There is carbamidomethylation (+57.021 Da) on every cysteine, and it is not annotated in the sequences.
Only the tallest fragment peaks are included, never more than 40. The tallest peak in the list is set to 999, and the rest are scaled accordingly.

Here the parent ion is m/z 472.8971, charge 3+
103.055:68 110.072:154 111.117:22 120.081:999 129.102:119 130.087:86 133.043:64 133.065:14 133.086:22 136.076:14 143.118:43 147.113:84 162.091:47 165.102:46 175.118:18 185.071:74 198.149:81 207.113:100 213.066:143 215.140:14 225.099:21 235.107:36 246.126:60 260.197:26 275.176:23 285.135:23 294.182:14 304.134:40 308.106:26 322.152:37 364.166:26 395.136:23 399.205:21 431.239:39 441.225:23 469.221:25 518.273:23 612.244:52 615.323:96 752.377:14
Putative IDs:
1) FSFCLFPSHFK - firm, 99%
Elemental formula: C70H93N15O15S
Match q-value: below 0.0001
From protein: Serine/threonine-protein kinase BSK6 (BSK6, Q9M324)
Position in protein: 8-18
Precursor neutral mass: 1415.669 Da
Stretches of unproven order: F1-S2, F3-F6
Peak labels: 120.081 (immonium F); 110.072 (immonium H); 129.102 (y1-H2O+); 207.113 (a2+); 615.323 (y5+); 130.087 (y1-NH3+); 147.113 (y1+); 133.043 (immonium C(cam)); 431.239 (y3+); 322.152 (internal PSH); 235.107 (b2+); 364.166 (b3-H2O+); 308.106 (internal FC); 469.221 (internal FPSH); 285.135 (internal HF); 518.273 (y4+); 395.136 (internal SFC); 225.099 (internal SH); 294.182 (y2+)

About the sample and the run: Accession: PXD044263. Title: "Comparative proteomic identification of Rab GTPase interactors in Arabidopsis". The sample under study is from Arabidopsis thaliana. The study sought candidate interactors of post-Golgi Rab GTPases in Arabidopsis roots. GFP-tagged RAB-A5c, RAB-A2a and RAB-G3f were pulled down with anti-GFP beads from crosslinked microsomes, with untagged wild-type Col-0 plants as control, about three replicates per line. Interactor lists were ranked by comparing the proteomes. Recorded for this sample: strain: Col-0; material: roots; treatment: naphthyl acetic acid; dose: 5 µM; time: 3 days after treatment (17 days growth); medium: 0.3x Murashige and Skoog, 1% sucrose, liquid; extract: anti-GFP co-immunoprecipitation of crosslinked microsomes. enzyme=trypsin. Spectrometer: Q Exactive.